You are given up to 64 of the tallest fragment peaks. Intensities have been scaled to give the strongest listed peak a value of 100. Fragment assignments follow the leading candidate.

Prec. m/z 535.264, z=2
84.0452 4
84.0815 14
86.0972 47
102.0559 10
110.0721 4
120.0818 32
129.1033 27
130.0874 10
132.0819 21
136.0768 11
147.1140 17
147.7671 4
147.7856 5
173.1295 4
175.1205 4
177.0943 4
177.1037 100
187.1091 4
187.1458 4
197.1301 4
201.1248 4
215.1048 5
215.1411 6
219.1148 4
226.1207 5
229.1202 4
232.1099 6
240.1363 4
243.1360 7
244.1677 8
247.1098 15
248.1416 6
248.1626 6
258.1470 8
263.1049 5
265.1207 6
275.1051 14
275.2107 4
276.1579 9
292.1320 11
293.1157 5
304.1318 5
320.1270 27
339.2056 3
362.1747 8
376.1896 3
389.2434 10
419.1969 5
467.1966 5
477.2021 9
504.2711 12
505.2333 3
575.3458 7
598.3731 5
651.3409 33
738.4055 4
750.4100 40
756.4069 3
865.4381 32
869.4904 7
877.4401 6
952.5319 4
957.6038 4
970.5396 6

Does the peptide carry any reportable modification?
Yes, as follows: deamidation on N3.

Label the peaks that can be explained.
147.1140 → y1 +K
750.4100 → y6
865.4381 → y7 +N(+0.98)
320.1270 → b3 +GFN(+0.98)
467.1966 → b4 +F
129.1033 → y1-H2O
130.0874 → y1-NH3
177.1037 → a2
292.1320 → a3
505.2333 → int. FEEV
84.0452 → imm. E-H2O
84.0815 → imm. K-NH3
102.0559 → imm. E
120.0818 → imm. F

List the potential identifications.
  GFN(+0.98)FEEVVK | firm, 99%

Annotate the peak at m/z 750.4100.
The m/z 750.4100 peak is y6, meaning the last 6 residues (FEEVVK), charge 1+.

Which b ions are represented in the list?
b3 and b4.

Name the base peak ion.
At m/z 177.1037 the ion is a2, which denotes the first 2 residues (GF), charge 1+, minus CO.

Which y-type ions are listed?
y1, y6 and y7.